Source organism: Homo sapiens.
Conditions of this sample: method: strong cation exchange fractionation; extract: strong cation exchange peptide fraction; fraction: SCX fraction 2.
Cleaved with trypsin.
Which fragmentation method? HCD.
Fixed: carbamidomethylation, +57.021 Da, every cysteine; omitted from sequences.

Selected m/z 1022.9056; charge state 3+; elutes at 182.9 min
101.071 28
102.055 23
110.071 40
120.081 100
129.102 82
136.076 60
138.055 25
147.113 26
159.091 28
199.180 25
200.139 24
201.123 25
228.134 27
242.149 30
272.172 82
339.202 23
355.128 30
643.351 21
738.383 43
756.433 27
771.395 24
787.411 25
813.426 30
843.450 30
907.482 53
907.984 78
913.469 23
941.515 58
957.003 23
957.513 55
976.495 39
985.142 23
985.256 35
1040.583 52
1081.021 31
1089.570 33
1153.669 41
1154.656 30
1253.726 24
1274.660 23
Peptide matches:
* HAFEIIHLLTGENPLQVLVNAIINSGPR via the M+1 peak	strong
Modifications: none; Share of listed intensity explained: 47%; Bonds covered: 9 of 27; Protein match: Small ribosomal subunit protein uS7 (RPS5, P46782); Location: 95-122; Protein's organism: Homo sapiens
Peak annotations:
272.172	y_2 +PR
643.351	y_6
756.433	y_7 +I
941.515	y_9 +NA
1040.583	y_10 +V
1153.669	y_11 +L
738.383	b_13++
843.450	b_15++ +PL
907.482	b_16++ +Q
339.202	internal PLQ
101.071	Imm-Q
102.055	Imm-E
110.071	Imm-H
120.081	Imm-F
907.984	b_16++ 13C